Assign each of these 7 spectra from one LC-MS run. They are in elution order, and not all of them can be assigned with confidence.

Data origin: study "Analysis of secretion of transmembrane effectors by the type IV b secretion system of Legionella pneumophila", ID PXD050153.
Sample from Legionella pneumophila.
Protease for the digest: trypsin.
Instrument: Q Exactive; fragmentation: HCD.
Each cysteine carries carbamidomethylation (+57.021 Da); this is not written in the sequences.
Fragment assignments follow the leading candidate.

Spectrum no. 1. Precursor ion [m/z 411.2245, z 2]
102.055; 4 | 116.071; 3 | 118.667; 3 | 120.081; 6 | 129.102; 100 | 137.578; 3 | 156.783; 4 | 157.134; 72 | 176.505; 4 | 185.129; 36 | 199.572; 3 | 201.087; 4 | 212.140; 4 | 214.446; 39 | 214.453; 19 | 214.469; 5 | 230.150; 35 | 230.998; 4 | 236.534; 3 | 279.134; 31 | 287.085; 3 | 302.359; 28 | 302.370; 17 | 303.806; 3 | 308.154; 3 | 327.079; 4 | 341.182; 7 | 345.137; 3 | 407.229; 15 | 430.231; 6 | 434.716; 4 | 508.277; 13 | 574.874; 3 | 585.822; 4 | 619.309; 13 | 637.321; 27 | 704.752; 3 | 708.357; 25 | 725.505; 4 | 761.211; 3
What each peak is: {"102.055": "immonium E", "129.102": "y1-H2O", "157.134": "a2", "185.129": "b2", "230.150": "y2-H2O", "508.277": "y4", "619.309": "y5-H2O", "637.321": "y5", "708.357": "y6"}
Top hit: LAEIM(ox)TK
How sure: tentative, 45%
Lower-ranked matches: something else - tentative, 55%

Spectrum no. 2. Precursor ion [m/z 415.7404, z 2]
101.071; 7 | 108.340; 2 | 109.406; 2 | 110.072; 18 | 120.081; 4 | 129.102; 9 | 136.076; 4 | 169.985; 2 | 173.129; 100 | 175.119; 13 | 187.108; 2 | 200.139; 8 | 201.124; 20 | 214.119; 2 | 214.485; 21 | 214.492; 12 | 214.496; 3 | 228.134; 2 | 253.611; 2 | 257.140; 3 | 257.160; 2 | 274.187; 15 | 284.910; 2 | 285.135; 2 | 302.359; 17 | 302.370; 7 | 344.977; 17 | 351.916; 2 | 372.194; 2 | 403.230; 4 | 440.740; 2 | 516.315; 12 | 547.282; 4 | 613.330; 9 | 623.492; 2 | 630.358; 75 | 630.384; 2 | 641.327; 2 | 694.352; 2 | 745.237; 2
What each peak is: {"173.129": "a2", "175.119": "y1", "200.139": "int NI-CO", "201.124": "b2", "214.119": "int VN", "228.134": "int NI", "257.160": "y2-NH3", "274.187": "y2", "403.230": "y3", "516.315": "y4", "613.330": "y5-NH3", "630.358": "y5"}
Top hit: TVNIEVR
How sure: fairly confident, 90%
Lower-ranked matches: n/a
Mods: none

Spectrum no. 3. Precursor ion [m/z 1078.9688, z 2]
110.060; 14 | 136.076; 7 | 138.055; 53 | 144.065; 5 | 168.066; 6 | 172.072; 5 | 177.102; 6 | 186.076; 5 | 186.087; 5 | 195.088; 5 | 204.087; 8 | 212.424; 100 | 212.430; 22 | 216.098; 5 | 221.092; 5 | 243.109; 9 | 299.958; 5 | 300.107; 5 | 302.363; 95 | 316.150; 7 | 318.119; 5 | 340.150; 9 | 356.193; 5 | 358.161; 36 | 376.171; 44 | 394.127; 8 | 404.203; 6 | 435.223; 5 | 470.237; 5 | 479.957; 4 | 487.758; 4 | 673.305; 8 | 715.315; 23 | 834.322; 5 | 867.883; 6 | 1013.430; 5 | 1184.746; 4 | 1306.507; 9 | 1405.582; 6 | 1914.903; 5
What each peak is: none
Top hit: no peptide assigned

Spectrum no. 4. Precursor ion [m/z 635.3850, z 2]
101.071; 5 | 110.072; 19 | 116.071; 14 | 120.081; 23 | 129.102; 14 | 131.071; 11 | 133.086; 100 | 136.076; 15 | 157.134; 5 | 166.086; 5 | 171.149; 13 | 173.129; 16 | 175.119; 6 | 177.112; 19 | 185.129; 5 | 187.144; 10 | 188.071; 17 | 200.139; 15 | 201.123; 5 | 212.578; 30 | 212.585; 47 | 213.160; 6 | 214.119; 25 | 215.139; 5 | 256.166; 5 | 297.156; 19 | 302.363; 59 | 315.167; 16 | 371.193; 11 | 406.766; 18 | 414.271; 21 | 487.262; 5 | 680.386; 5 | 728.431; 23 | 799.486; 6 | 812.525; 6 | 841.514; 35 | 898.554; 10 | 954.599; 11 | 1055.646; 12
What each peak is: none
Top hit: no confident match

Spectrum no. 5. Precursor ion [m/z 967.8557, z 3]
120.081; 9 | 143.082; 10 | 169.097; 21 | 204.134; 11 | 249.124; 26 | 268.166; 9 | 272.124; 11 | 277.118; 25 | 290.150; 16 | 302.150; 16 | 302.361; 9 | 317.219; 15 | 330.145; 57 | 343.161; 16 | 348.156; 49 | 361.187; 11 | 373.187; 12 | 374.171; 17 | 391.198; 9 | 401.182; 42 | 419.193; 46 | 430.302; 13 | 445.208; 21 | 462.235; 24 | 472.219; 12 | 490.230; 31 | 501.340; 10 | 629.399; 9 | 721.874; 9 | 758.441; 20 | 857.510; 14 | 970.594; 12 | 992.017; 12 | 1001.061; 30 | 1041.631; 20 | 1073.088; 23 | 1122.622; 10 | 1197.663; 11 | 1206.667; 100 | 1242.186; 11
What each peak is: {"120.081": "immonium F", "143.082": "int AA", "169.097": "int AP", "204.134": "y2", "249.124": "a2", "268.166": "int PAV", "277.118": "b2", "290.150": "int FAA", "317.219": "y3", "330.145": "b3-H2O", "348.156": "b3", "361.187": "int FAAA", "391.198": "a4", "401.182": "b4-H2O", "419.193": "b4", "430.302": "y4", "462.235": "a5", "472.219": "b5-H2O", "490.230": "b5", "501.340": "y5", "629.399": "y6", "758.441": "y7", "857.510": "y8", "970.594": "y9", "1001.061": "y19++", "1041.631": "y10", "1073.088": "y21++", "1122.622": "y22++", "1197.663": "y24-H2O++", "1206.667": "y24++", "1242.186": "y25++"}
Top hit: EFAAAPAVGSPGLHAEQQVALVEQALLGK
How sure: confident, 99%
Lower-ranked matches: n/a
Mods: none

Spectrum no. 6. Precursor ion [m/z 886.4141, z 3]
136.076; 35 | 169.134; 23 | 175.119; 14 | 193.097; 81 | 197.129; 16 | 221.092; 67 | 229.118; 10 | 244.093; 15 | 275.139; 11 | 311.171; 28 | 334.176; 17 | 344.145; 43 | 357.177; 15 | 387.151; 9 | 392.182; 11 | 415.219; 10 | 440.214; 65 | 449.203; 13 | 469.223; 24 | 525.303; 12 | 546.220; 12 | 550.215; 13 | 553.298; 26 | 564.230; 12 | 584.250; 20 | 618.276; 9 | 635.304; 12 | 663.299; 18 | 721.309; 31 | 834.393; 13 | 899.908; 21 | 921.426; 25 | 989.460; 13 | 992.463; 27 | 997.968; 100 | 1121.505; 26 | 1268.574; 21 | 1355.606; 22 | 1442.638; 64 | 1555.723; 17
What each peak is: {"136.076": "immonium Y", "169.134": "int VP-CO", "175.119": "y1", "193.097": "a2", "197.129": "int VP", "221.092": "b2", "229.118": "int LD", "244.093": "int NE", "311.171": "int PVN", "334.176": "b3", "344.145": "int LDD", "357.177": "int NEI", "392.182": "int YLD", "440.214": "int PVNE", "449.203": "b4", "469.223": "y3", "546.220": "b5-H2O", "553.298": "int PVNEI", "564.230": "b5", "584.250": "y4", "635.304": "a6", "663.299": "b6", "721.309": "y5", "834.393": "y6", "899.908": "y15++", "921.426": "y7", "989.460": "y17-NH3++", "992.463": "y8", "997.968": "y17++", "1121.505": "y9", "1268.574": "y10", "1355.606": "y11", "1442.638": "y12", "1555.723": "y13"}
Top hit: GYLDDVPVNEISSFEASLHDYMR
How sure: confident, 99%
Lower-ranked matches: n/a
Mods: none

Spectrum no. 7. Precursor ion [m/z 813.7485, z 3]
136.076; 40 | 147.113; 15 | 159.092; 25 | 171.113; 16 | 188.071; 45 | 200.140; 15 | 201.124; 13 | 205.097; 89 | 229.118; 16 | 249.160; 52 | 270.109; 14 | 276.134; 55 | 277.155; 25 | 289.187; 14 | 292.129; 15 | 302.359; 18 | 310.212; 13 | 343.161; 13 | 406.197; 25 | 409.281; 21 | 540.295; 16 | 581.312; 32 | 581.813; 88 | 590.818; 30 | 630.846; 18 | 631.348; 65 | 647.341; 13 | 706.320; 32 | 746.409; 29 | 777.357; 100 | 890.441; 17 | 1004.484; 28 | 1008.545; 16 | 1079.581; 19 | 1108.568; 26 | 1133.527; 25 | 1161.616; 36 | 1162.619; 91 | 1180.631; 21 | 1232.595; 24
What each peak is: {"136.076": "immonium Y", "147.113": "y1", "200.140": "y2-H2O", "201.124": "y2-NH3", "249.160": "a2", "277.155": "b2", "289.187": "y3", "343.161": "int VEN", "406.197": "b3", "647.341": "b5", "706.320": "y6", "746.409": "b6", "777.357": "y7", "890.441": "y8", "1004.484": "y9", "1108.568": "b9", "1133.527": "y10", "1232.595": "y11"}
Top hit: YIELQVYQAVVENIACEQAAK
How sure: confident, 99%
Lower-ranked matches: n/a
Mods: only the fixed ones